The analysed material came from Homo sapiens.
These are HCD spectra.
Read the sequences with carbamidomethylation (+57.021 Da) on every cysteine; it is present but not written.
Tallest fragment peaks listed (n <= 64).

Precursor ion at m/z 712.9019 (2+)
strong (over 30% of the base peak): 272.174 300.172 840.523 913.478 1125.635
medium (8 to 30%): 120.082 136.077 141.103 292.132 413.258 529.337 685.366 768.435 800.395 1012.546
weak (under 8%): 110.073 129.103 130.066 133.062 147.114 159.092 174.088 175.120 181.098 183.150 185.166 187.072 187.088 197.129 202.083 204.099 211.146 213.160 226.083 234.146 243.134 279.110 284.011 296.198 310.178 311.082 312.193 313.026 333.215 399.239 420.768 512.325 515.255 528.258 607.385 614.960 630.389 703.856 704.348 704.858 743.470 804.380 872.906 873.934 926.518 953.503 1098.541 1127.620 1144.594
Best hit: LWLVLDGIQDPR 0.99
Modified residues: none | Formula: C66H105N17O18 | Calculated mass: 1423.7823 Da | Mass error: +4.8 ppm | Observed mass: 1423.789 Da | Residues whose order the peaks leave open: L1-W2, G7-I8, Q9-D10
Peak identities: 272.174 = y2; 300.172 = b2; 913.478 = y8; 1125.635 = y10; 413.258 = b3; 1012.546 = y9; 800.395 = y7; 685.366 = y6; 159.092 = imm. W; 175.120 = y1; 515.255 = y4; 512.325 = b4; 399.239 = internal WLV; 213.160 = internal LV; 185.166 = internal LV-CO